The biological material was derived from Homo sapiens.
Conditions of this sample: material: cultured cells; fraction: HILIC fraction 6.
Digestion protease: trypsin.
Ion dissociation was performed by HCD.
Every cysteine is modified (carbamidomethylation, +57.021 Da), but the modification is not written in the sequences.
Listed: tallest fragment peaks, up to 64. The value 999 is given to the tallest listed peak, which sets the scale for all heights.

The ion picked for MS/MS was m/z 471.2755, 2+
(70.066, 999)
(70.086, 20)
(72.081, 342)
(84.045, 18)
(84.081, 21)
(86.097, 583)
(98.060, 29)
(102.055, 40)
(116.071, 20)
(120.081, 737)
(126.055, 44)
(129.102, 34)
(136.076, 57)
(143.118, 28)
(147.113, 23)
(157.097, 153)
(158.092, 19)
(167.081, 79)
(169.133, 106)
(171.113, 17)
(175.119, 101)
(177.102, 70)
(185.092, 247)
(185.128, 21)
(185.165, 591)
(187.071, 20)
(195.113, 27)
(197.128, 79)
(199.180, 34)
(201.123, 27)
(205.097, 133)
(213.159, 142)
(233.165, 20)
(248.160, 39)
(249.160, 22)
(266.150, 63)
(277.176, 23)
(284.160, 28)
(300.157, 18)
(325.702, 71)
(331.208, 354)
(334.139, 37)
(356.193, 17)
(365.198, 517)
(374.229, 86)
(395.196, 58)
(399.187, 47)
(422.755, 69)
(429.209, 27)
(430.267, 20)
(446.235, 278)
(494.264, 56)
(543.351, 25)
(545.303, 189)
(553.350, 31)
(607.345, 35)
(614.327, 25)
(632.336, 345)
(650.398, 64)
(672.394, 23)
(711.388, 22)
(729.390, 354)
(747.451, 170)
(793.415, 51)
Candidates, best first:
* LVPSVN[Deamidated]GVR	0.99
Calculated mass: 940.5342 Da
Precursor mass error: +2.4 ppm
Cleavages seen: 6 of 8
From protein: C-1-tetrahydrofolate synthase, cytoplasmic (MTHFD1, P11586)
Residues: 479-487
Species: Homo sapiens
Measured neutral mass: 940.536 Da
Peak assignments: 70.066: imm. P; 185.165: a2; 86.097: imm. L/I; 365.198: y7++; 729.390: y7; 331.208: y3; 632.336: y6; 72.081: imm. V; 446.235: y4; 185.092: int(PS); 545.303: y5; 157.097: int(GV); 213.159: b2; 169.133: int(VP-CO); 175.119: y1; 197.128: int(VP); 167.081: int(PS-H2O); 266.150: int(VPS-H2O); 399.187: int(PSVN[Deamidated]); 129.102: int(GV-CO); 284.160: int(VPS); 429.209: y4-NH3; 614.327: y6-H2O; 158.092: y1-NH3; 356.193: y7-H2O++